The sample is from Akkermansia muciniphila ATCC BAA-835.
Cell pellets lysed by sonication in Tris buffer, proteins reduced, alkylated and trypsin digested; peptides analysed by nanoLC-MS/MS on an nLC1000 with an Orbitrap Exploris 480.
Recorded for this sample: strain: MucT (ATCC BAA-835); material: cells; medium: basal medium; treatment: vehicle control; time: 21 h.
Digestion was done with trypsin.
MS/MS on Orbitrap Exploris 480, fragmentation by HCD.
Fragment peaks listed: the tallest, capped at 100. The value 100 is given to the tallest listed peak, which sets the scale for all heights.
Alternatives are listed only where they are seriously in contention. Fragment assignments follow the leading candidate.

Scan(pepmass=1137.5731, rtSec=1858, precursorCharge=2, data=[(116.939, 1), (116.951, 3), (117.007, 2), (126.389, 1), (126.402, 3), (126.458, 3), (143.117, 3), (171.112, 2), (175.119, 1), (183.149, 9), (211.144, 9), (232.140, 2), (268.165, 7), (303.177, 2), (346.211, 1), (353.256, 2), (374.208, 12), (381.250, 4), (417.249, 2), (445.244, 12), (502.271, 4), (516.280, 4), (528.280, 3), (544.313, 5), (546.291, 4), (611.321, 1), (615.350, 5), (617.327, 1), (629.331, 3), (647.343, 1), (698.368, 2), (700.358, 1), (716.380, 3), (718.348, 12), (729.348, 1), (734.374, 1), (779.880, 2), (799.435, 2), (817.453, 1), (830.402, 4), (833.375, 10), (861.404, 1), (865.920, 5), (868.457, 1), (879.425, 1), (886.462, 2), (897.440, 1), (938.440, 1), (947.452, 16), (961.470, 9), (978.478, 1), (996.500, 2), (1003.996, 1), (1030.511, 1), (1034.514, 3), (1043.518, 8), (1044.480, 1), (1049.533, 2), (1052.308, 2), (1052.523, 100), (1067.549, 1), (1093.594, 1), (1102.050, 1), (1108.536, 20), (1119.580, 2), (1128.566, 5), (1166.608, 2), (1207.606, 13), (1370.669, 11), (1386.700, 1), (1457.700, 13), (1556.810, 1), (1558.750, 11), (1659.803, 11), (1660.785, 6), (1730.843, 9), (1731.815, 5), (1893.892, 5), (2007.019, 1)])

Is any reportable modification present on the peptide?
The answer is no.

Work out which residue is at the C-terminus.
Arginine, i.e. R.

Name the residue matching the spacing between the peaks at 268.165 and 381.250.
The step is 113.085; leucine or isoleucine (L/I) has residue mass 113.084 and matches it.

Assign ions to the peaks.
y1 +R at 175.119, y2 +G at 232.140, y3 +A at 303.177, y5 +QA at 502.271, y7 +SE at 718.348, y8 +D at 833.375, y9 +K at 961.470, y10 +F at 1108.536, y11 +V at 1207.606, y12 +Y at 1370.669, y13 +S at 1457.700, y13^2 at 729.348, y14 +T at 1558.750, y14^2 at 779.880, y15 +T at 1659.803, y15^2 at 830.402, y16 +A at 1730.843, y16^2 at 865.920, y17 +Y at 1893.892, y17^2 at 947.452, y18^2 +I at 1003.996, y19^2 +P at 1052.523, y20^2 +V at 1102.050, b2 +AV at 171.112, b3 +P at 268.165, b4 +I at 381.250, b5 +Y at 544.313, b6 +A at 615.350, b10 at 1067.549, b11 +V at 1166.608, b14 +FKD at 1556.810, y17-18^2 at 938.440, y19-18^2 at 1043.518, b8-18 at 799.435, b9-18 at 886.462, b10-18 at 1049.533, a2 at 143.117, a4 at 353.256, p-18^2 at 1128.566, internal-PI-28 at 183.149, internal-PI at 211.144, internal-PIY at 374.208, internal-PIYA at 445.244, internal-PIYAT at 546.291, internal-PIYATT at 647.343

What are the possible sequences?
- AVPIYATTSYVFKDSEQAAGR: 99%

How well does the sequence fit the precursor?
The computed m/z is 1137.5737; the error is therefore -0.5 ppm.

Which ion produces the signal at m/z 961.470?
m/z 961.470 is labelled y9, which refers to the last 9 residues (KDSEQAAGR), charge 1+.

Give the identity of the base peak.
m/z 1052.523 represents y19^2, namely the last 19 residues (PIYATTSYVFKDSEQAAGR), charge 2+.